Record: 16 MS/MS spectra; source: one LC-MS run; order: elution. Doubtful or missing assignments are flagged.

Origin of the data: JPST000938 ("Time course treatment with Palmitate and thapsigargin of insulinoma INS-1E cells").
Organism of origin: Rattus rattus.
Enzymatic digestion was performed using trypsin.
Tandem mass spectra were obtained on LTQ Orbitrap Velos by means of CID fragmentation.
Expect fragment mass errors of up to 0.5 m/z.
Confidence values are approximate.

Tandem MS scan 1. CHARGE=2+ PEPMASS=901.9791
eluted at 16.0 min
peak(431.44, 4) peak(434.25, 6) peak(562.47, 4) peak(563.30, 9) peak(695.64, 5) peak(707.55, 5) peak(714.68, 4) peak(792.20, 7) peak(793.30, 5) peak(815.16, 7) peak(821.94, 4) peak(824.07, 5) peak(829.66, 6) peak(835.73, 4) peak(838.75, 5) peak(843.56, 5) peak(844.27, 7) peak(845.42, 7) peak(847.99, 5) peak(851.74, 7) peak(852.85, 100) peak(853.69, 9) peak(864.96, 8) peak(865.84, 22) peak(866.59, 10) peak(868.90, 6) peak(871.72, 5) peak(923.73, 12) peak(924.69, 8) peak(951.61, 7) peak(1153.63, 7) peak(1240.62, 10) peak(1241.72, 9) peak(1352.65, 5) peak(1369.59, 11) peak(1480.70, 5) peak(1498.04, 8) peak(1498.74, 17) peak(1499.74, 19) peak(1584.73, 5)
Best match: (+304.21)-EESTEASASK(+304.21)R [0.55]; or something else [0.45]
Measured neutral mass: 1801.944 Da
Assigned peaks:
852.85	y5
923.73	y6
1153.63	y8
1240.62	y9
1369.59	y10
434.25	b1
563.30	b2
951.61	b6
1352.65	y10-NH3
853.69	y5 13C
924.69	y6 13C
1241.72	y9 13C

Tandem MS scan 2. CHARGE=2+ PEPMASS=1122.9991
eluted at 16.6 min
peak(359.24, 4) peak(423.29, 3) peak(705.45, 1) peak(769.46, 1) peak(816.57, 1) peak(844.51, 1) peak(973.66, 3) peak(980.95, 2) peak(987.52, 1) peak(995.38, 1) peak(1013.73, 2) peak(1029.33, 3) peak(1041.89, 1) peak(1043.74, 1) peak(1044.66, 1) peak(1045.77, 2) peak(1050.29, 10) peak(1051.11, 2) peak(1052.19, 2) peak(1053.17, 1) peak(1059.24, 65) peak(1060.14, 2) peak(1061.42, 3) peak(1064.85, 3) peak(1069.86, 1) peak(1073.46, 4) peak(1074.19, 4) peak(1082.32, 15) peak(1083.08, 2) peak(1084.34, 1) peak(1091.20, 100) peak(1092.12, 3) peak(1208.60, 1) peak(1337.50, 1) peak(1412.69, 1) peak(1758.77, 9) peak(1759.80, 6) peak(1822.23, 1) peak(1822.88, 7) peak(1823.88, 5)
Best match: (+304.21)-HVSSEEAM(+15.99)REC(+57.02)ADM(+15.99)TR [0.90]
Chemical formula: C80[13C]7H145N28[15N]O34S3 | Theoretical neutral mass: 2243.9876 Da | Error: -1.8 ppm | Measured neutral mass: 2243.984 Da
Assigned peaks:
423.29	y3
769.46	y6
973.66	b6
1822.88	b13
1823.88	b13 13C

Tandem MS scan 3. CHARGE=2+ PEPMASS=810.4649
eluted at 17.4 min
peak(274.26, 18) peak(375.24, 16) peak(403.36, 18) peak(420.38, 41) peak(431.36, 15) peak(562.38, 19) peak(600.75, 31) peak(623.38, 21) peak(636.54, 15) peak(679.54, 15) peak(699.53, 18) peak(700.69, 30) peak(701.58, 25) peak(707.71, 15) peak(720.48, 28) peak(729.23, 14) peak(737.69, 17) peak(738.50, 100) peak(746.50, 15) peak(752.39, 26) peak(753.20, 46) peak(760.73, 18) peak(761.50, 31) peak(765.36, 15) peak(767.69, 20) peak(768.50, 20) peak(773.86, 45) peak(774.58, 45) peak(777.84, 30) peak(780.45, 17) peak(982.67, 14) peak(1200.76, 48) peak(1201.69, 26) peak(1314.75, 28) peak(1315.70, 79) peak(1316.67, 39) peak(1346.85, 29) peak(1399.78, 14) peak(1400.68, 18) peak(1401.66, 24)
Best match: (+304.21)-DK(+304.21)HVEEVR [0.35]; or something else [0.65]
Measured neutral mass: 1618.915 Da
Assigned peaks:
274.26	y2
403.36	y3
768.50	y6
1200.76	y7
420.38	b1
1346.85	b6
1201.69	y7 13C

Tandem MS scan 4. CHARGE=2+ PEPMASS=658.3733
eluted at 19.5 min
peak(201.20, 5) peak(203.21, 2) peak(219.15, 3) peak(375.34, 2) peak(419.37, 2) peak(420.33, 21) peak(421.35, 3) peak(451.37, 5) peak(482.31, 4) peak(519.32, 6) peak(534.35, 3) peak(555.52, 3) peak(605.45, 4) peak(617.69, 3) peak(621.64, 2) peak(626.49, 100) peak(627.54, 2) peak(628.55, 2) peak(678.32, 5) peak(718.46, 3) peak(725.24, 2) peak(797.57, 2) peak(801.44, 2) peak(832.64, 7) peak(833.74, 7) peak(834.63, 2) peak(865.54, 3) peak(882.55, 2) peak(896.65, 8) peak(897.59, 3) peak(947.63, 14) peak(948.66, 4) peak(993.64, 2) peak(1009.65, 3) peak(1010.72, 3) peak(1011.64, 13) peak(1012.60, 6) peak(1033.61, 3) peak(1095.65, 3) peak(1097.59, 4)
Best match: no confident match
Measured neutral mass: 1314.732 Da

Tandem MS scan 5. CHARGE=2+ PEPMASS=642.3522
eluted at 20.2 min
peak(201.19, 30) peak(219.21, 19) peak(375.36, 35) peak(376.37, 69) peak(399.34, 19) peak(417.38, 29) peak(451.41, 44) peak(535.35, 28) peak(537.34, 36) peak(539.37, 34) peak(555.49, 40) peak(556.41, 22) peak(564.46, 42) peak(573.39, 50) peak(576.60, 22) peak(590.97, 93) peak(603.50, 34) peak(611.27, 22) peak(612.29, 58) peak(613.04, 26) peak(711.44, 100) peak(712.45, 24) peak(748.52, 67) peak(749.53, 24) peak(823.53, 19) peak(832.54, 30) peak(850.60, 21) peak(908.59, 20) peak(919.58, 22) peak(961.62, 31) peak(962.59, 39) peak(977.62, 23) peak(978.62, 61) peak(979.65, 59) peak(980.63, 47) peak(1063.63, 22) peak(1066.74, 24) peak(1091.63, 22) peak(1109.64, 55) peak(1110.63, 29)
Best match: (+304.21)-AYGDRIER [0.90]
Chemical formula: C48[13C]7H90N17[15N]O17 | Theoretical neutral mass: 1282.6937 Da | Error: -3.0 ppm | Source protein: Endoplasmin (Hsp90b1, Q66HD0) | Measured neutral mass: 1282.690 Da
Assigned peaks:
417.38	y3
573.39	y4
908.59	y7
376.37	b1
539.37	b2
711.44	b4
1109.64	b7
555.49	b7++
399.34	y3-H2O
850.60	b5-NH3
962.59	b6-H2O
1091.63	b7-H2O
712.45	b4 13C
1110.63	b7 13C

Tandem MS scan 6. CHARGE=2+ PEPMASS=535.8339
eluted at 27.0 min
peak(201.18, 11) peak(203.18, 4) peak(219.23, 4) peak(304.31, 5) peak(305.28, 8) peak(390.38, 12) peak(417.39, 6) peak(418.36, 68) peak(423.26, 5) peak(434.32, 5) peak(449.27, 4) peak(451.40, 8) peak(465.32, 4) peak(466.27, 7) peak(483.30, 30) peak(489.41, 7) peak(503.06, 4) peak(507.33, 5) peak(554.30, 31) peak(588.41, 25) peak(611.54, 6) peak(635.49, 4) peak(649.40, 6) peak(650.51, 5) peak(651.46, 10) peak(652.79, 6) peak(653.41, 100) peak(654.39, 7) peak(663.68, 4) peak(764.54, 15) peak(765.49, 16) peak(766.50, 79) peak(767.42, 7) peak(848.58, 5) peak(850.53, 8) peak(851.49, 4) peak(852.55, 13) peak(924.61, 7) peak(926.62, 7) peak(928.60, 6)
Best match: (+304.21)-IVAPPGGR [0.55]; or something else [0.45]
Measured neutral mass: 1069.653 Da
Assigned peaks:
483.30	y5
554.30	y6
653.41	y7
418.36	b1
588.41	b3
465.32	y5-H2O
466.27	y5-NH3
764.54	b5-H2O
765.49	b5-NH3
390.38	a1
489.41	a2
654.39	y7 13C

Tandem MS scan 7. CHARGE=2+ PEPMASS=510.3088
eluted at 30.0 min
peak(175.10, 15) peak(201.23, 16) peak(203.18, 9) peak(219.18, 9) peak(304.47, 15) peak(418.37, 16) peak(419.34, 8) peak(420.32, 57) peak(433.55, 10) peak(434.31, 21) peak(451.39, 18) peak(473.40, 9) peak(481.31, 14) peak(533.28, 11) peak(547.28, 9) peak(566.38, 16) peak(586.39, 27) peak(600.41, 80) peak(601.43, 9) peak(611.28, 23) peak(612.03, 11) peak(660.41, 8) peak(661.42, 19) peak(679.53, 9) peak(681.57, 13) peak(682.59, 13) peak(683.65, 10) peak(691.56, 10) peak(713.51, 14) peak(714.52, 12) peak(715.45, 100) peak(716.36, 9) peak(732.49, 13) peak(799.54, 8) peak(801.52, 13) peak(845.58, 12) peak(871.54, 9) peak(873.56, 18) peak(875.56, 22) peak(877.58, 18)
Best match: (+304.21)-ELGGALR [0.80]; or something else [0.20]
Measured neutral mass: 1018.603 Da
Assigned peaks:
175.10	y1
473.40	y5
434.31	b1
547.28	b2
661.42	b4
732.49	b5
845.58	b6
586.39	y6 or b3-H2O

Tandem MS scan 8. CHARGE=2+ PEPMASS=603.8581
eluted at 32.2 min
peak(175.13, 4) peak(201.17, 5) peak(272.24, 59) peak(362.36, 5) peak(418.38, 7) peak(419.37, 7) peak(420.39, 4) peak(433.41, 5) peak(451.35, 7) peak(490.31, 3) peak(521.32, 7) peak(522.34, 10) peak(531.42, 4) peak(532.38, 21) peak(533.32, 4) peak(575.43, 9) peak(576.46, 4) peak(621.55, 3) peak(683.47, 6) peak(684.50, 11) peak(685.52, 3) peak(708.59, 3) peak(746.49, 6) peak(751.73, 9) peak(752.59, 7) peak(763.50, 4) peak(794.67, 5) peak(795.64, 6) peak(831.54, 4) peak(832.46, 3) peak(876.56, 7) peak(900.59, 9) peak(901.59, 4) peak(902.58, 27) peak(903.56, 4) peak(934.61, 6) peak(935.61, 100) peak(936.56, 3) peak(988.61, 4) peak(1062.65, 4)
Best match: (+304.21)-GVNVSALSR [0.80]; or something else [0.20]
Measured neutral mass: 1205.702 Da
Assigned peaks:
175.13	y1
746.49	y7
362.36	b1
575.43	b3
433.41	a2

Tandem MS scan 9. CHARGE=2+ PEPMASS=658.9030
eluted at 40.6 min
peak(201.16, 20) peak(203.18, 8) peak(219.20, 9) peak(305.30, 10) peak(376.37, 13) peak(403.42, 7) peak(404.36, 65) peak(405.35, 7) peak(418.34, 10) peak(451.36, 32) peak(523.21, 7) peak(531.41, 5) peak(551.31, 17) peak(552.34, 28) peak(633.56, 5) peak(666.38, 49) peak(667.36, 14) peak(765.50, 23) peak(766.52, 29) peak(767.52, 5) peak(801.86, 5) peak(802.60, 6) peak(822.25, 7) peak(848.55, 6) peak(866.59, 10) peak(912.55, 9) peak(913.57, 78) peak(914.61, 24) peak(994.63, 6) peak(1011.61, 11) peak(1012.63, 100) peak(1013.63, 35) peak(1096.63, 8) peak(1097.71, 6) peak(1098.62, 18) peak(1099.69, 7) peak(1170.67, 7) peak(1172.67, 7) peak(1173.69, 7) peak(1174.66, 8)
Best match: unassigned
Measured neutral mass: 1315.791 Da

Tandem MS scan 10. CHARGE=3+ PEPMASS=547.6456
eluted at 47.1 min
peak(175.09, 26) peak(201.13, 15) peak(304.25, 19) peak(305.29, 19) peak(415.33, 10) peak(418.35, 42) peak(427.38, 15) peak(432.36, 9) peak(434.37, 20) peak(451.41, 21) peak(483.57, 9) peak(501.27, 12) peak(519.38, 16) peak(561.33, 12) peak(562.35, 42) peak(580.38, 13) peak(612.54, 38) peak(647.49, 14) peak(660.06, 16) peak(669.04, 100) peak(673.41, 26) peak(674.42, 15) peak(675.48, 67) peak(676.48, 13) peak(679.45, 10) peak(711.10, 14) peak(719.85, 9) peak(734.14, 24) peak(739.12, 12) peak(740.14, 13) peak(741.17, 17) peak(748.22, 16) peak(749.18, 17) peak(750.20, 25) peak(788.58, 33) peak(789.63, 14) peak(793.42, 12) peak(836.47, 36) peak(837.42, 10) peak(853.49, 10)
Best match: (+42.01)-HHTVLSHLLSVSIR [0.40]; or something else [0.60]
Measured neutral mass: 1639.915 Da
Assigned peaks:
175.09	y1
561.33	y5
612.54	y11++
418.35	b3
734.14	b13++

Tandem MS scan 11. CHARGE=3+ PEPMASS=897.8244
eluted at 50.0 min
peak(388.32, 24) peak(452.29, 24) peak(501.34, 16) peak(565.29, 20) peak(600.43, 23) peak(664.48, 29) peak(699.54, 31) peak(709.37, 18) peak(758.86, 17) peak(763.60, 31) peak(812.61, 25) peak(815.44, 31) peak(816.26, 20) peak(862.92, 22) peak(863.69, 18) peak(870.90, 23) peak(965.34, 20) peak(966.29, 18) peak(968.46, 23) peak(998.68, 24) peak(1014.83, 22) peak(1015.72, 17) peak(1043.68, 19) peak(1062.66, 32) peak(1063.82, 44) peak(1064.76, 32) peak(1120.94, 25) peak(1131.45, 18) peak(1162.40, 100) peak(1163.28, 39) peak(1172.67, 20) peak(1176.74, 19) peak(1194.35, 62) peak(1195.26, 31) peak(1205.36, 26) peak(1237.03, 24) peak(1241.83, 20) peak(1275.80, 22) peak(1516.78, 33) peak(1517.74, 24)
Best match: (+304.21)-M(+15.99)IVVLGEIGGTEEYK(+304.21)IC(+57.02)R [0.90]
Chemical formula: C104[13C]14H199N29[15N]2O35S2 | Theoretical neutral mass: 2690.4597 Da | Error: -3.1 ppm | Source protein: ATP-citrate synthase (Acly, P16638) | Measured neutral mass: 2690.451 Da
Assigned peaks:
1043.68	y5
1172.67	y6
1516.78	y10
758.86	y10++
815.44	y11++
965.34	y14++
1014.83	y15++
1063.82	y16++
1120.94	y17++
452.29	b1
565.29	b2
664.48	b3
763.60	b4
1062.66	b7
1517.74	y10 13C

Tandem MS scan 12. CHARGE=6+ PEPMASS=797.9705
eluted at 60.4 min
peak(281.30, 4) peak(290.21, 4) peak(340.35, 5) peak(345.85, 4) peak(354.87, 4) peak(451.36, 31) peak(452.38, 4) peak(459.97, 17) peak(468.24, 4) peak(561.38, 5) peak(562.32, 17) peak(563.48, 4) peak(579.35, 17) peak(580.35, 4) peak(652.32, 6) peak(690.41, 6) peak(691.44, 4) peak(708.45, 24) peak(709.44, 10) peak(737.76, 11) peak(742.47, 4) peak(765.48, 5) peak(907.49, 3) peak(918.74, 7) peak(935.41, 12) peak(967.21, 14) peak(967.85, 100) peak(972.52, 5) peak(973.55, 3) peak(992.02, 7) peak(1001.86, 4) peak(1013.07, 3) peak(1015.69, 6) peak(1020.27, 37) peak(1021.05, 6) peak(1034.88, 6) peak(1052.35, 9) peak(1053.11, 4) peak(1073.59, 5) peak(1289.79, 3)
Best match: unidentified
Measured neutral mass: 4781.779 Da

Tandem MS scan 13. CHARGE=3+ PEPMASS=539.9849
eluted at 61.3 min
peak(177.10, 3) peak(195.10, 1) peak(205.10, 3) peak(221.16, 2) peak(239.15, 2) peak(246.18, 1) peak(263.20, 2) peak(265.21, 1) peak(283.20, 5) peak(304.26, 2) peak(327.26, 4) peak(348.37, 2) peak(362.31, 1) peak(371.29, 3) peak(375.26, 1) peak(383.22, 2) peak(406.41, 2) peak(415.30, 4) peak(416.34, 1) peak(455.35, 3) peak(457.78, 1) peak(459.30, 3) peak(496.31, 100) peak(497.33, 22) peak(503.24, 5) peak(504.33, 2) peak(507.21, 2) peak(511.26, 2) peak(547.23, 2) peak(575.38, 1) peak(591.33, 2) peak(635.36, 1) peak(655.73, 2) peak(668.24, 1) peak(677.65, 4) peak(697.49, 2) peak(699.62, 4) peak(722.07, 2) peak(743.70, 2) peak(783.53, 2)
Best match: no peptide assigned
Measured neutral mass: 1616.933 Da

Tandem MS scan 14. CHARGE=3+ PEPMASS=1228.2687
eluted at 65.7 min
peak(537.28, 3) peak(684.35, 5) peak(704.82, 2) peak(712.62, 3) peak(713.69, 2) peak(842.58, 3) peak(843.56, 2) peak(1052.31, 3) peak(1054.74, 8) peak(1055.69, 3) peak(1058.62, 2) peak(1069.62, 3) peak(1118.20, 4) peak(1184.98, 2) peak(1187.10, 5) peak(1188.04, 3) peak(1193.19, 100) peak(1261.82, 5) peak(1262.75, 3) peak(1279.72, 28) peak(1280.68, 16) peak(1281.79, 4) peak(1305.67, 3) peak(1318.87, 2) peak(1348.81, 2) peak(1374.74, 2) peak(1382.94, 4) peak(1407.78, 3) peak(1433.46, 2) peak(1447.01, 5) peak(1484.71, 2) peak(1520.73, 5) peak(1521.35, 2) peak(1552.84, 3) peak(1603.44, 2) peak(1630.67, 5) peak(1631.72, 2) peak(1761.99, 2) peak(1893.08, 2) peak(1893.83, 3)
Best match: unidentified
Measured neutral mass: 3681.784 Da

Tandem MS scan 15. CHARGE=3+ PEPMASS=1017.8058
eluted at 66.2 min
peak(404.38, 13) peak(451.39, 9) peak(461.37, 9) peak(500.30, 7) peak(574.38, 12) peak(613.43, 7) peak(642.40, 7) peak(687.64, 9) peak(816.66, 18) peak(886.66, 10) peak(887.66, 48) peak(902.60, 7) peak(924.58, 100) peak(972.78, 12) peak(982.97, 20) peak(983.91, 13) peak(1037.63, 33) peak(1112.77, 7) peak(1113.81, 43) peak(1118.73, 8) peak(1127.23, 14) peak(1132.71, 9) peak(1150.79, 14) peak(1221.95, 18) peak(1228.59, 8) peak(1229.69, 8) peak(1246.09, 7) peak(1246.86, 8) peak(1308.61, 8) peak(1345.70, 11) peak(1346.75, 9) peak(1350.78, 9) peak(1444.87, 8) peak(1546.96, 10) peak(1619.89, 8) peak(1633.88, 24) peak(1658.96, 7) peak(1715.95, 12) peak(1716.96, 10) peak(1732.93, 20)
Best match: (+304.21)-HC(+57.02)RTEGGFSGIQDVYSSNPNHDNR [0.40]; or something else [0.60]
Measured neutral mass: 3050.396 Da
Assigned peaks:
404.38	y3
1658.96	y14
1715.95	y15
924.58	b14++
1150.79	b18++
574.38	a2
1308.61	a9
1716.96	y15 13C

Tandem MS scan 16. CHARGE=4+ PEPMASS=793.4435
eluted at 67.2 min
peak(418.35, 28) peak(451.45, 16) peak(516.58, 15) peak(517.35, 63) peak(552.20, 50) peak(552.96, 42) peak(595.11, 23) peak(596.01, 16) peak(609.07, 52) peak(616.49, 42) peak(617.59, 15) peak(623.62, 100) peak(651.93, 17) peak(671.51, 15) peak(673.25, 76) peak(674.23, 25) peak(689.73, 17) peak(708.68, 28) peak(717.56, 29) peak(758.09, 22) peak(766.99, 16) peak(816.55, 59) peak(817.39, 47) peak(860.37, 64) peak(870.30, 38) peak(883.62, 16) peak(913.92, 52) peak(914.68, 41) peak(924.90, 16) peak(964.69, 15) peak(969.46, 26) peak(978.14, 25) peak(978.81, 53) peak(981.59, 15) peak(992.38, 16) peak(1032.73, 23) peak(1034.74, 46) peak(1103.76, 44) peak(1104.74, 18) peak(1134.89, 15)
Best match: not identified
Measured neutral mass: 3169.745 Da